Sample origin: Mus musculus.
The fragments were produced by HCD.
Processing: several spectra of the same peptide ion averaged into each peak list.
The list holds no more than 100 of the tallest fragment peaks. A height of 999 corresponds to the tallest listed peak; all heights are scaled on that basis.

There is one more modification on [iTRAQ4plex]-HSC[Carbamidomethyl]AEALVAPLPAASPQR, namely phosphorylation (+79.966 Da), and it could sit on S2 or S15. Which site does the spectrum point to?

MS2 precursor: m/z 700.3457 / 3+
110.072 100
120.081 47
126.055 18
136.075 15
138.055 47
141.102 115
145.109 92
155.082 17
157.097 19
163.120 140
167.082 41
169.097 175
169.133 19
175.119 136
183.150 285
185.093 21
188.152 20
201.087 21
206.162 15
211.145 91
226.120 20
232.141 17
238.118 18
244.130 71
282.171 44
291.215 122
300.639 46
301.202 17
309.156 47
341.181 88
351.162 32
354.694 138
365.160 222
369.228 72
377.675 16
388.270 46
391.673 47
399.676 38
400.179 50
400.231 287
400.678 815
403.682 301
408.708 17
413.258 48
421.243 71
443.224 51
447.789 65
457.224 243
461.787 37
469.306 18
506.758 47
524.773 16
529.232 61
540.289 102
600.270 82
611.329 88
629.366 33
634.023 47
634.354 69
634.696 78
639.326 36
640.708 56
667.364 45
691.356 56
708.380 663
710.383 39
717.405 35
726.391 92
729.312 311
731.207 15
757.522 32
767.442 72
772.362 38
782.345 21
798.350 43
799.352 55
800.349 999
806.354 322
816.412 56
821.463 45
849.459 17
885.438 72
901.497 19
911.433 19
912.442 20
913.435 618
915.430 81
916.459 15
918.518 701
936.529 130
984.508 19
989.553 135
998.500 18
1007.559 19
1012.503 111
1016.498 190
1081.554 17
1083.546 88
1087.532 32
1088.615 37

The site is S15, and the peptide is written [iTRAQ4plex]-HSC[Carbamidomethyl]AEALVAPLPAAS[Phospho]PQR. The fragment evidence, b(6)++ at 400.678, b(6) at 800.349 and b(7) at 913.435, agrees with S15 but not with S2.

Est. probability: 99%
Fragment assignments: {"y(1)": 175.119, "y(3)": 400.231, "y(7)": 806.354, "y(7)++": 403.682, "y(9)": 1016.498, "y(10)": 1087.532, "b(1)": 282.171, "b(3)": 529.232, "b(4)": 600.270, "b(4)++": 300.639, "b(5)": 729.312, "b(5)++": 365.160, "b(6)": 800.349, "b(6)++": 400.678, "b(7)": 913.435, "b(7)++": 457.224, "b(8)": 1012.503, "b(8)++": 506.758, "b(9)": 1083.546, "y(5)-H3PO4": 540.289, "y(6)-H3PO4": 611.329, "y(7)-H3PO4": 708.380, "y(7)-H3PO4++": 354.694, "y(8)-H3PO4": 821.463, "y(9)-H3PO4": 918.518, "y(10)-H3PO4": 989.553, "y(11)-H3PO4": 1088.615, "b(6)-H2O": 782.345, "b(6)-H2O++": 391.673, "a(6)": 772.362, "a(7)": 885.438, "a(8)": 984.508, "int(AP-CO)": 141.102, "int(AP)": 169.097, "int(PL-CO)": 183.150, "int(AE)": 201.087, "int(PL)": 211.145, "int(PQ)": 226.120, "Imm-H": 110.072, "whole tag": 145.109}